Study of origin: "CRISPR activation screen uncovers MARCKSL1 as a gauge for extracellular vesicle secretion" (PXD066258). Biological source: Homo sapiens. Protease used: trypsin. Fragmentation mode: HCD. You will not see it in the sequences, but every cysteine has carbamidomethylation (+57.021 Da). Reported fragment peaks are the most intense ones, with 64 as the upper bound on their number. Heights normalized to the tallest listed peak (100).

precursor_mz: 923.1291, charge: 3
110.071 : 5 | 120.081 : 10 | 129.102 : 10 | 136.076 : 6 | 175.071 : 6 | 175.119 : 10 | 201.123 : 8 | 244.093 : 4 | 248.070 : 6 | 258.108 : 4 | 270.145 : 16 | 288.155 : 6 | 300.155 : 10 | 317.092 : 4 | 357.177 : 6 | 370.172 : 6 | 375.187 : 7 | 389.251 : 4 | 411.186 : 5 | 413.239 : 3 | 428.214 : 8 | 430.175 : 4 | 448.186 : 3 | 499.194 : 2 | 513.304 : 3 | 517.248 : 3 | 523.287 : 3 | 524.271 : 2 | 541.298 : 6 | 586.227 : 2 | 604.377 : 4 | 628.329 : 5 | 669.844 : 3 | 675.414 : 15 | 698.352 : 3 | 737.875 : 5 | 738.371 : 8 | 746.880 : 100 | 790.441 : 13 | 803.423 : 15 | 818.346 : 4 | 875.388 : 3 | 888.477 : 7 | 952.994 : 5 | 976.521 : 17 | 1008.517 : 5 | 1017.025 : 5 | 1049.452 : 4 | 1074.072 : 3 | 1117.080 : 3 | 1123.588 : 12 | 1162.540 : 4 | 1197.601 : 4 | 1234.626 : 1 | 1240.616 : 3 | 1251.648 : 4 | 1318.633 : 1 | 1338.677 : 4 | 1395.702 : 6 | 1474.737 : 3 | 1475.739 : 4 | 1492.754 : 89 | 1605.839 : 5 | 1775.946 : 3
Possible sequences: {"SSLSCSLQEGLIPGSQFWDASKTLR": "confident, 99%"}
Modified residues: only the fixed ones
Theoretical neutral mass: 2766.3647 Da
Matched intensity: 85%
Bonds covered: 20 of 24
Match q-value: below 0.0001
Source protein: DNA mismatch repair protein Msh6 (MSH6, P52701)
Species: Homo sapiens
Order not fixed by the main ion series: S6-L7, S21-K22, T23-L24
Labelled peaks: 746.880 (y13^2) | 1492.754 (y13) | 976.521 (y8) | 270.145 (b3-H2O) | 675.414 (y6) | 803.423 (y14^2) | 790.441 (y7) | 1123.588 (y9) | 175.119 (y1) | 300.155 (internal EGL) | 120.081 (imm(F)) | 428.214 (internal LQEG) | 738.371 (y13-NH3^2) | 201.123 (internal SL) | 375.187 (b4) | 888.477 (y16^2) | 175.071 (b2) | 288.155 (b3) | 370.172 (internal PGSQ) | 1395.702 (y12) | 357.177 (b4-H2O) | 248.070 (internal SC) | 1605.839 (y14) | 737.875 (y13-H2O^2) | 1008.517 (y18-NH3^2) | 952.994 (y17^2) | 1017.025 (y18^2) | 258.108 (internal QE) | 1251.648 (y10) | 604.377 (y5) | 1049.452 (b10) | 1162.540 (b11) | 389.251 (y3) | 1475.739 (y13-NH3) | 1338.677 (y11) | 669.844 (y11^2) | 698.352 (y12^2) | 1117.080 (y20^2) | 1474.737 (y13-H2O) | 448.186 (internal SLSC) | 413.239 (internal EGLI) | 1775.946 (y16) | 1234.626 (y10-NH3)